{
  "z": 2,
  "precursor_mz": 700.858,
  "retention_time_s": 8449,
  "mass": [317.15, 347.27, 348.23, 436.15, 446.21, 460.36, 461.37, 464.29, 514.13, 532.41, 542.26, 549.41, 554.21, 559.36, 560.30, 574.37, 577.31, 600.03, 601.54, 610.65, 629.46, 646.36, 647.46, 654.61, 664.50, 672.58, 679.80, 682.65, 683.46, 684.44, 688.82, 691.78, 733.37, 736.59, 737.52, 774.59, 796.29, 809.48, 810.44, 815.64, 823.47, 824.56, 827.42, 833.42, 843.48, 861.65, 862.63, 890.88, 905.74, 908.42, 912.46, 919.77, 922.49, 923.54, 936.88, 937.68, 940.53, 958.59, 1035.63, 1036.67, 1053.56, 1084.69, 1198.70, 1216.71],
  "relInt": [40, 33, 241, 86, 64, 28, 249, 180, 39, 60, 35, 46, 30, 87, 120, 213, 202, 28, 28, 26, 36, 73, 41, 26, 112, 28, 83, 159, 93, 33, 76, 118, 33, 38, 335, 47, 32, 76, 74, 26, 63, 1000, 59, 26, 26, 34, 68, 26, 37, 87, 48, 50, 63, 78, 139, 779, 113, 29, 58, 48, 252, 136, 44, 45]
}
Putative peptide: DSNFLSYLIYR(+10.01) [0.99]
Calculated monoisotopic mass: 1399.7011 Da; Cleavages seen: 8 of 10; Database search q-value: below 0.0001; Protein's organism: Staphylococcus aureus; Residues the ladder does not order: D1-N3
Fragment annotation: 824.56 = y6; 937.68 = y7; 737.52 = y5; 1053.56 = b9; 461.37 = y3; 348.23 = y2; 574.37 = y4; 577.31 = b5; 464.29 = b4; 1084.69 = y8; 560.30 = b5-NH3; 691.78 = precursor-H2O++; 940.53 = b8; 664.50 = b6; 559.36 = b5-H2O; 923.54 = b8-NH3; 809.48 = b7-H2O; 646.36 = b6-H2O; 446.21 = b4-H2O; 922.49 = b8-H2O; 827.42 = b7; 1035.63 = b9-H2O; 1216.71 = b10; 317.15 = b3

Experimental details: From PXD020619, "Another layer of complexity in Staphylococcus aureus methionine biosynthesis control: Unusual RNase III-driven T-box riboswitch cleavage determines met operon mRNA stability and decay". The sample derives from Staphylococcus aureus subsp. aureus str. Newman. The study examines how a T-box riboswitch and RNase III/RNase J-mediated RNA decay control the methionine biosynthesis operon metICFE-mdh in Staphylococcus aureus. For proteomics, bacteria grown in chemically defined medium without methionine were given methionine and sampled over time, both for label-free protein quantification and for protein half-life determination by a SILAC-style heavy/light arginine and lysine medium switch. Proteins were proteolysed with trypsin. Precursors were fragmented using CID. MS2 resolution: low (0.5 m/z tolerance).